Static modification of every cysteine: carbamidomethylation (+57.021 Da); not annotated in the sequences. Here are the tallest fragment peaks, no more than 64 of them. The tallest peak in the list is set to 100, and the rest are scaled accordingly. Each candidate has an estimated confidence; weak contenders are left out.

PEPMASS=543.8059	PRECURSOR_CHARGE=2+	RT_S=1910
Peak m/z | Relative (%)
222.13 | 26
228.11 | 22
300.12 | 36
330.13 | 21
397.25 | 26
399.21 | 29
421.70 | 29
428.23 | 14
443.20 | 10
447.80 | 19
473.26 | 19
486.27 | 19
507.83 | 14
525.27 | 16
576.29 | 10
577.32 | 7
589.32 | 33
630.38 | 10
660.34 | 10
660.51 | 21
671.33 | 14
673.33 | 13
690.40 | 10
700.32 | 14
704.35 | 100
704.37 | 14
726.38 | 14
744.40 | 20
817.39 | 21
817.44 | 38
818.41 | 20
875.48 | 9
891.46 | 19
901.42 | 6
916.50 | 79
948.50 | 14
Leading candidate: AVVLDVDVEK
Confidence: fairly high, 90%
Intensity explained: 34%
Backbone bonds with an ion: 4 of 9
Protein match: 30S ribosomal protein S1 (rpsA, Q57FY6)
Position in protein: 423-432
Precursor neutral mass: 1085.597 Da
Order taken from the database: A1-V2, V6-K10
Peak annotations: 330.13 is int DVD, 589.32 is y5, 704.35 is y6, 817.44 is y7, 916.50 is y8

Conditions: The sample was taken from Brucella abortus. Conditions of this sample: material: cell lysate; extract: Strep-tag affinity pull-down of MpcA (MagStrep XT beads). The digesting enzyme was trypsin. Data were collected on timsTOF Pro.